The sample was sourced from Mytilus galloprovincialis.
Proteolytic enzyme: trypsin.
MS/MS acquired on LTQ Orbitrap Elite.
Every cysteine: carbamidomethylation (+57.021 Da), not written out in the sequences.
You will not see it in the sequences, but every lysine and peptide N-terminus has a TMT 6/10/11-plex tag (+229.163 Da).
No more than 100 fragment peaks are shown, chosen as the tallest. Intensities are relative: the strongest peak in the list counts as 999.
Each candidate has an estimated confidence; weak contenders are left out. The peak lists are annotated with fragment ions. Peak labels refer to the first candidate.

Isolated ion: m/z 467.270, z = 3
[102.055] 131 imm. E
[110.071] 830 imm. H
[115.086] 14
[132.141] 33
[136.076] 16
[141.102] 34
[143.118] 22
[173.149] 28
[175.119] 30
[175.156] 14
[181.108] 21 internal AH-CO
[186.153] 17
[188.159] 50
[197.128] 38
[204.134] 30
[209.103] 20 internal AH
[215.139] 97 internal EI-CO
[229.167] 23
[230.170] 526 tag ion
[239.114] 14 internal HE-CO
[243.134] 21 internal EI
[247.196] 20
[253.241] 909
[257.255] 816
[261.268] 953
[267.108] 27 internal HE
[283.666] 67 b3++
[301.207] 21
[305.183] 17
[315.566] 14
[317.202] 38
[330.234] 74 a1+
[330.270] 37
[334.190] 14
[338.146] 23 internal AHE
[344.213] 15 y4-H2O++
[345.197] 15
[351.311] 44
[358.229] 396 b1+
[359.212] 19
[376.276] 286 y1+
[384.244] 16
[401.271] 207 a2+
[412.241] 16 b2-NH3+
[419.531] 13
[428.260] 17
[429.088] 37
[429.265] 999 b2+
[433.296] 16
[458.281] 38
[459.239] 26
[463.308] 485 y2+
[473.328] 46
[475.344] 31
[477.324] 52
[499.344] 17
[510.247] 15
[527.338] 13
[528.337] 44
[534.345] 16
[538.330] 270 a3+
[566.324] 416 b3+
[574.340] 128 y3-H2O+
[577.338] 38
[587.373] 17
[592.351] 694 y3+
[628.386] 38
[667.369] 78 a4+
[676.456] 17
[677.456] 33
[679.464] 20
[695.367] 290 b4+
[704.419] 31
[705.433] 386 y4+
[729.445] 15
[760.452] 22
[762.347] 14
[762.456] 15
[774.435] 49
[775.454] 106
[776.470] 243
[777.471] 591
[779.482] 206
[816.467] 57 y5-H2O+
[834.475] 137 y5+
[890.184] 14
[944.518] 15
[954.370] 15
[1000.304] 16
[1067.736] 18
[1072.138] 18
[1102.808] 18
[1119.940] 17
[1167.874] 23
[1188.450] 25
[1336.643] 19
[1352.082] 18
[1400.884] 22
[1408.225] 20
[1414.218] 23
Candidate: QAHEIESK
Confidence: 99%
Next best: none
Chemical formula: C55[13C]8H104N14[15N]2O19; Calculated mass: 1398.7873 Da; Cleavages seen: 7 of 7; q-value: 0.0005; Precursor neutral mass: 1398.788 Da